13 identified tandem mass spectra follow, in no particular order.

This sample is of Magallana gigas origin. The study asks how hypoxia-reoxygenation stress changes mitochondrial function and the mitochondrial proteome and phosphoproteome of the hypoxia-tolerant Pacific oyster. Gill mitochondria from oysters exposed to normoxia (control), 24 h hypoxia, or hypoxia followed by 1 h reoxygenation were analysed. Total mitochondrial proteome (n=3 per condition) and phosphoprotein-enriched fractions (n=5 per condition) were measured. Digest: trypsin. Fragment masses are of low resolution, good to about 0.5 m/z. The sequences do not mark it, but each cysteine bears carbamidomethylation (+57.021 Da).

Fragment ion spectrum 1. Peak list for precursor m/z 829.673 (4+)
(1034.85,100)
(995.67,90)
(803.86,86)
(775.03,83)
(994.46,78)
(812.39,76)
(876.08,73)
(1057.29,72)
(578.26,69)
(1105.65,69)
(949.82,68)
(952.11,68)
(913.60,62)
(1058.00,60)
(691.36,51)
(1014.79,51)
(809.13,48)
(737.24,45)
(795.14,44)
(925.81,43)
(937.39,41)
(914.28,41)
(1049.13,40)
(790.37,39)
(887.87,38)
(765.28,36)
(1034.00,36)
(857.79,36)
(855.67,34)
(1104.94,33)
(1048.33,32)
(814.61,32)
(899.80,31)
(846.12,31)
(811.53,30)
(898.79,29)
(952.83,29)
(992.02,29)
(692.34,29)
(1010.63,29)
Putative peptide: VSPDKDGGLPQQLGNKTECALLGFVLDMGQK
Probability correct: 0.90
PTMs: only the fixed ones
Chemical formula: C143H235N39O47S2
Calculated mass: 3314.6639 Da
Explained intensity: 17%
Measured neutral mass: 3314.663 Da
Fragment matches: y9 at 994.46, y5 at 578.26, y6 at 691.36, y8 at 937.39, y7 at 790.37, b21 2+ at 1104.94, y6 isotope at 692.34

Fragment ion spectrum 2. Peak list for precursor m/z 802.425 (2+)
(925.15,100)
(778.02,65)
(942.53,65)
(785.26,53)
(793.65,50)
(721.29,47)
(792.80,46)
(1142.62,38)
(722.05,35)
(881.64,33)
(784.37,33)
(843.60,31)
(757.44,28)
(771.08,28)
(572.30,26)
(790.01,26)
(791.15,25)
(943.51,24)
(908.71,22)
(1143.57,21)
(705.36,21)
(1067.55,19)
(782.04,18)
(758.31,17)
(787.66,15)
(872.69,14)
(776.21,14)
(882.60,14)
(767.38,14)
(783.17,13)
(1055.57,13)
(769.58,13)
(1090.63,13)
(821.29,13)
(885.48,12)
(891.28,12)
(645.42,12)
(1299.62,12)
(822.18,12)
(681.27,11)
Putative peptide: FNSISLGQGQGPIASK
Probability correct: 0.90
PTMs: none
Chemical formula: C70H114N20O23
Calculated mass: 1602.8366 Da
Explained intensity: 30%
Measured neutral mass: 1602.835 Da
Fragment matches: y10 at 942.53, precursor-H2O 2+ at 793.65, y12 at 1142.62, y8 at 757.44, y6 at 572.30, y10 isotope at 943.51, y12 isotope at 1143.57, y8 isotope at 758.31, y11 at 1055.57, y9 at 885.48, b6-NH3 at 645.42, b13 at 1299.62

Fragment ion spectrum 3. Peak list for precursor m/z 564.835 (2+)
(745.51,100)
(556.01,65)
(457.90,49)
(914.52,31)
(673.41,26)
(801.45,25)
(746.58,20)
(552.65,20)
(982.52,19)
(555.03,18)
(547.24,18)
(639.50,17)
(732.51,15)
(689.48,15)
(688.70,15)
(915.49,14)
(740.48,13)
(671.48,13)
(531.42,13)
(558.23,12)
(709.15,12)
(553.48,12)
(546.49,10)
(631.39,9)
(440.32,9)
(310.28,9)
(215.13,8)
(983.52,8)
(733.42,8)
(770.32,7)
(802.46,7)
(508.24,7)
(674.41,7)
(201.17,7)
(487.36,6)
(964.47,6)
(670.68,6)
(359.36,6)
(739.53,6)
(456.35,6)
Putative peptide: LTLQDAQLVK
Probability correct: 0.99
PTMs: none
Chemical formula: C50H89N13O16
Calculated mass: 1127.6550 Da
Explained intensity: 47%
Measured neutral mass: 1127.655 Da
Fragment matches: precursor-H2O 2+ at 556.01, y8 2+ at 457.90, y8 at 914.52, y6 at 673.41, y7 at 801.45, b9 at 982.52, y8 isotope at 915.49, y5 at 558.23, b3-H2O at 310.28, b2 at 215.13, b9 isotope at 983.52, b7 at 770.32, y7 isotope at 802.46, y9 2+ at 508.24, y6 isotope at 674.41, y4 at 487.36, b9-H2O at 964.47, y3 at 359.36, b4 at 456.35

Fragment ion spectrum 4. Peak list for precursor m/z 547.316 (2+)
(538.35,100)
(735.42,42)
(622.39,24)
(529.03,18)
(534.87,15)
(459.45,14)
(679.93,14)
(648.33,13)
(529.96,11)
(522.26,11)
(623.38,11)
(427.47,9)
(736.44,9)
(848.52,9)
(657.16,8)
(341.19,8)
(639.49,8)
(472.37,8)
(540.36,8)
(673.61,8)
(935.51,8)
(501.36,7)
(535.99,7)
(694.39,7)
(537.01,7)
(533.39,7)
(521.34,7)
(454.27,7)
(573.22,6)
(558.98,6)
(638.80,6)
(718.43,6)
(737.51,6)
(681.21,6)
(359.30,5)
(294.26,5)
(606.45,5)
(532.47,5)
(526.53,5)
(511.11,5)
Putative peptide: TGSILTNIFK
Probability correct: 0.99
PTMs: none
Chemical formula: C50H84N12O15
Calculated mass: 1092.6179 Da
Explained intensity: 56%
Measured neutral mass: 1092.617 Da
Fragment matches: precursor-H2O 2+ at 538.35, y6 at 735.42, y5 at 622.39, y8-H2O 2+ at 459.45, y5 isotope at 623.38, y6 isotope at 736.44, y7 at 848.52, b4-H2O at 341.19, b5 at 472.37, y8 at 935.51, y4 at 521.34, b5-H2O at 454.27, b6 at 573.22, y6-NH3 at 718.43, y2 at 294.26

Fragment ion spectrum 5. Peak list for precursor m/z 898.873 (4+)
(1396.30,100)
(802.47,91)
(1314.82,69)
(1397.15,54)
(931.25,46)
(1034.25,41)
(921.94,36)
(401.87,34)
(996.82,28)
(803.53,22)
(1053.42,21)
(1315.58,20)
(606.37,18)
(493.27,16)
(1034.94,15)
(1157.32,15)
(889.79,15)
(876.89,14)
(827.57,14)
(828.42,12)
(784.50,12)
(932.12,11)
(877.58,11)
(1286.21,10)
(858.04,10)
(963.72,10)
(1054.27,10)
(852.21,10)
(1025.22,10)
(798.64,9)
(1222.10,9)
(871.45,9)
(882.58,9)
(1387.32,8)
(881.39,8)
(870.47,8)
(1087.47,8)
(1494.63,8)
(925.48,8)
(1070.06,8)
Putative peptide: AIDDEDGDHVGEFDHPEGDFDEEGYPVIGTCR
Probability correct: 0.90
PTMs: only the fixed ones
Chemical formula: C152H214N40O60S
Calculated mass: 3591.4645 Da
Explained intensity: 65%
Measured neutral mass: 3591.463 Da
Fragment matches: b25 2+ at 1396.30, y7 at 802.47, b24 2+ at 1314.82, b25 3+ or b17-H2O 2+ at 931.25, b28 3+ at 1034.25, y7 2+ at 401.87, b27 3+ at 996.82, y7 isotope at 803.53, b29 3+ at 1053.42, y5 at 606.37, y4 at 493.27, b21 2+ at 1157.32, b24 3+ at 876.89, y7-H2O at 784.50, b23 2+ at 1286.21, y15 2+ or b23 3+ at 858.04, b26 3+ at 963.72, b25-H2O 2+ at 1387.32

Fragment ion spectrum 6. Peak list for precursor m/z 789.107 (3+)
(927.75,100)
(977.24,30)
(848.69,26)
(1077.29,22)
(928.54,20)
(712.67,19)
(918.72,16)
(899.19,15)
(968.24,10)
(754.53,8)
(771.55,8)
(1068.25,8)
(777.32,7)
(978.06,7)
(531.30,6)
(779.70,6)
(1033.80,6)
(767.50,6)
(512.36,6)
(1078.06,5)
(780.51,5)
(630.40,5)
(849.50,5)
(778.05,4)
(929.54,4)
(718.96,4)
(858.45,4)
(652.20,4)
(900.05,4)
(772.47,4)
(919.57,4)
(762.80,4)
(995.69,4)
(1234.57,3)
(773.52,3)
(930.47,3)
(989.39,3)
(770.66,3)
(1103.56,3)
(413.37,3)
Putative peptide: VLSLVGTPNQTLLDKINSPEAR
Probability correct: 0.90
PTMs: none
Chemical formula: C103H177N29O34
Calculated mass: 2364.3013 Da
Explained intensity: 58%
Measured neutral mass: 2364.299 Da
Fragment matches: y17 2+ at 927.75, y18 2+ at 977.24, y15 2+ at 848.69, y20 2+ at 1077.29, y17-H2O 2+ at 918.72, y16 2+ at 899.19, y18-H2O 2+ at 968.24, y19 2+ at 1033.80, b8 at 767.50, b5 at 512.36, b4 at 413.37

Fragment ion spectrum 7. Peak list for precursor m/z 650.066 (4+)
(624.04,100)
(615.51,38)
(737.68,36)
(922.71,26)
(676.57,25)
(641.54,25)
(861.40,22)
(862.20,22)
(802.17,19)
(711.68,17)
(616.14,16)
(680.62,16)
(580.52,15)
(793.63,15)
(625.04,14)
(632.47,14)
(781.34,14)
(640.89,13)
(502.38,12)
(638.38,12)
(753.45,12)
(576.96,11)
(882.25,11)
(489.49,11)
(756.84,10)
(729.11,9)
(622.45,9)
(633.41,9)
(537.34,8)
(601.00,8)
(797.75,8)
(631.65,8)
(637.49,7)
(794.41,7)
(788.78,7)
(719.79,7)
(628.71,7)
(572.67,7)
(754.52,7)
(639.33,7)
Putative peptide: FFEDELTLENLSRPQLQAMCR
Probability correct: 0.90
PTMs: only the fixed ones
Chemical formula: C112H177N31O36S2
Calculated mass: 2596.2414 Da
Explained intensity: 41%
Measured neutral mass: 2596.235 Da
Fragment matches: y10 2+ at 624.04, y12 2+ at 737.68, b11 2+ at 676.57, y13 2+ at 802.17, y11 2+ at 680.62, y9 2+ at 580.52, b6 at 781.34, y8 2+ at 502.38, b7 at 882.25, y4 at 537.34, b13 2+ at 797.75

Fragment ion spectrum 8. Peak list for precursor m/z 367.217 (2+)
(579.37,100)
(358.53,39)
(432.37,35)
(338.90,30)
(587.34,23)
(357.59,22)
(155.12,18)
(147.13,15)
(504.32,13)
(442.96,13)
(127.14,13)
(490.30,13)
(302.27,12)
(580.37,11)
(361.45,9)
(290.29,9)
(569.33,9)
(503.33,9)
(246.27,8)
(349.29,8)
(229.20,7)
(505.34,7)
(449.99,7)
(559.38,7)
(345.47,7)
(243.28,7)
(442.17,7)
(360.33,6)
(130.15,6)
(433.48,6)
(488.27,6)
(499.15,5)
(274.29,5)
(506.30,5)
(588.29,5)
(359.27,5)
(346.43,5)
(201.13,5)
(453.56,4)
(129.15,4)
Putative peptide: GPFSVVK
Probability correct: 0.99
PTMs: none
Chemical formula: C35H56N8O9
Calculated mass: 732.4170 Da
Explained intensity: 70%
Measured neutral mass: 732.419 Da
Fragment matches: y5 at 579.37, precursor-H2O 2+ at 358.53, y4 at 432.37, y6 2+ at 338.90, b6 at 587.34, b2 at 155.12, y1 at 147.13, a2 at 127.14, b3 at 302.27, y5 isotope at 580.37, y5 2+ at 290.29, b6-H2O at 569.33, y2 at 246.27, y2-NH3 at 229.20, a6 at 559.38, y1-NH3 at 130.15, y4 isotope at 433.48, b5 at 488.27, a3 at 274.29, b6 isotope at 588.29, y1-H2O at 129.15

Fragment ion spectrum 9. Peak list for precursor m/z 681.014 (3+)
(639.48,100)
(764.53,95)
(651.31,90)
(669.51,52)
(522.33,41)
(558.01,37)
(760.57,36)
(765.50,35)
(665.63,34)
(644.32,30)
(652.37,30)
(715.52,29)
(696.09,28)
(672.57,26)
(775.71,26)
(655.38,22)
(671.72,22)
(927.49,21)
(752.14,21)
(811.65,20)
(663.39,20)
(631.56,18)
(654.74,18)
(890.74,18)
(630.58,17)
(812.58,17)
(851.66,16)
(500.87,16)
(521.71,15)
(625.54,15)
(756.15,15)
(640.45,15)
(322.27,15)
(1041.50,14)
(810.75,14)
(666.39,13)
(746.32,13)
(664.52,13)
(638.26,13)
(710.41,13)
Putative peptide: LSDKELQDANYLETVFR
Probability correct: 0.90
PTMs: none
Chemical formula: C90H141N23O31
Calculated mass: 2040.0164 Da
Explained intensity: 55%
Measured neutral mass: 2040.020 Da
Fragment matches: b11 2+ at 639.48, y6 at 764.53, y5 at 651.31, y4 at 522.33, b10 2+ at 558.01, b13 2+ at 760.57, y6 isotope at 765.50, y5 isotope at 652.37, b12 2+ at 696.09, y7 at 927.49, b15-H2O 2+ at 851.66, b9 2+ at 500.87, y8 2+ at 521.71, y2 at 322.27, y8 at 1041.50, b14 2+ at 810.75

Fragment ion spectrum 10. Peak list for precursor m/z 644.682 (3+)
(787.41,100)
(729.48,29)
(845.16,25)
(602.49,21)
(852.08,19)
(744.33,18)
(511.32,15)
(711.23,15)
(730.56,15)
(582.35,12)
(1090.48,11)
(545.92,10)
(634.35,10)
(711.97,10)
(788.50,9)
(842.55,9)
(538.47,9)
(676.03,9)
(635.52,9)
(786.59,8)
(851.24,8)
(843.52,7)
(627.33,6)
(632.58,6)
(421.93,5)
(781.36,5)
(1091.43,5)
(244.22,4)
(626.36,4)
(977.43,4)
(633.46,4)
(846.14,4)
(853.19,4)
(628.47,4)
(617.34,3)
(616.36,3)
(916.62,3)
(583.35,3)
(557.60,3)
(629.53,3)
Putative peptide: ISSFAQPDMILFAPGLPK
Probability correct: 0.90
PTMs: none
Chemical formula: C91H142N20O24S
Calculated mass: 1931.0227 Da
Explained intensity: 46%
Measured neutral mass: 1931.024 Da
Fragment matches: y7 at 729.48, b16 2+ at 845.16, b11 2+ at 602.49, y5 at 511.32, b13 2+ at 711.23, y7 isotope at 730.56, y6 at 582.35, b10 at 1090.48, b10 2+ at 545.92, b6 at 634.35, y8 at 842.55, b12 2+ at 676.03, y8 2+ at 421.93, b10 isotope at 1091.43, y2 at 244.22, b9 at 977.43, b6-NH3 at 617.34, b6-H2O at 616.36, y6 isotope at 583.35

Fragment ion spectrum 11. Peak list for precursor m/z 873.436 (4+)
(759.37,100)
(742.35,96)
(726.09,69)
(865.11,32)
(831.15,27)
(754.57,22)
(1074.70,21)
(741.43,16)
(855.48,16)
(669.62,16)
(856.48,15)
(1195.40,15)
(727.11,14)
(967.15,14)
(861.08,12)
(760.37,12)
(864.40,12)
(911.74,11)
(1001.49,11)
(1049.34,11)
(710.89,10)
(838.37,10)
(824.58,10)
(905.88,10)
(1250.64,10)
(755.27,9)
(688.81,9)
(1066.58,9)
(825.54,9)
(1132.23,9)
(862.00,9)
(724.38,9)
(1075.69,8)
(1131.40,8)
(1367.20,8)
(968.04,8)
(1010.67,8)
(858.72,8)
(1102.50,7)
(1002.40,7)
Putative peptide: TPLEQQPREEEIPQEQSQLQTQNPVDTSLK
Probability correct: 0.90
PTMs: none
Chemical formula: C147H240N42O56
Calculated mass: 3489.7223 Da
Explained intensity: 59%
Measured neutral mass: 3489.715 Da
Fragment matches: y7 at 759.37, y7-NH3 at 742.35, b12 2+ at 726.09, b18 2+ at 1074.70, y7-H2O at 741.43, y8-H2O at 855.48, b11 2+ at 669.62, b20 2+ at 1195.40, b16 2+ at 967.15, y7 isotope at 760.37, y9 at 1001.49, b14 2+ at 838.37, b19 2+ at 1131.40, b17 2+ at 1010.67, y10 at 1102.50, y9 isotope at 1002.40

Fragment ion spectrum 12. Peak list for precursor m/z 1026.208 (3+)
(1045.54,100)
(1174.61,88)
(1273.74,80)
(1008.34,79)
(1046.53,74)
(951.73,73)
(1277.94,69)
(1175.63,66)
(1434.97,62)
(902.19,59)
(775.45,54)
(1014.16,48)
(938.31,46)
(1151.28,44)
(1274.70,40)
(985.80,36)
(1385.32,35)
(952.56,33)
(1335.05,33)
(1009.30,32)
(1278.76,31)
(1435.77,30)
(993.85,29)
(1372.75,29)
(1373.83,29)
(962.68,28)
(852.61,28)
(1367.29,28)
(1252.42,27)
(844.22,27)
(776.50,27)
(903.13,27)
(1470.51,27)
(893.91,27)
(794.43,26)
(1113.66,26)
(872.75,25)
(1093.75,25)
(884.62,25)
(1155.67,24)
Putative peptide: HAVTNPEILDELDIDEETKSVLLQNIK
Probability correct: 0.90
PTMs: none
Chemical formula: C134H222N34O48
Calculated mass: 3075.5976 Da
Explained intensity: 20%
Measured neutral mass: 3075.602 Da
Fragment matches: y22 2+ at 1277.94, y25 2+ at 1434.97, y24 2+ at 1385.32, y23 2+ at 1335.05, y17 2+ at 993.85, y26 2+ at 1470.51, b16-H2O 2+ at 893.91, y15 2+ at 872.75, y20-H2O 2+ at 1155.67

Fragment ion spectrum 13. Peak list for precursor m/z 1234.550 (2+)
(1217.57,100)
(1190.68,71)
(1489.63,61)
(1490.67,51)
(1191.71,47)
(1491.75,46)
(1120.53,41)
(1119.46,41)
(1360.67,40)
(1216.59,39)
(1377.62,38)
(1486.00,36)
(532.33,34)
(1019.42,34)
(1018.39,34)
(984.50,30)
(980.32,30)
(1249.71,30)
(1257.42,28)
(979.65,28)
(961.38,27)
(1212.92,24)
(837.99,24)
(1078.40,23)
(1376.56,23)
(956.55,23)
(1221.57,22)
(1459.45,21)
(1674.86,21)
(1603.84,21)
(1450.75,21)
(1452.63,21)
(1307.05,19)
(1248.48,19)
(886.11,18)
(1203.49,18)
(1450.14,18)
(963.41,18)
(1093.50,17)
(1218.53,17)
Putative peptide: FEDMVEDILQETGDEDNVEIK
Probability correct: 0.90
PTMs: none
Chemical formula: C104H162N24O43S
Calculated mass: 2467.0948 Da
Explained intensity: 21%
Measured neutral mass: 2467.085 Da
Fragment matches: y13 at 1489.63, y13 isotope at 1490.67, y10 at 1119.46, y9 at 1018.39, y8 or b8-H2O at 961.38, y12 at 1376.56, y11 at 1248.48, b10-NH3 at 1203.49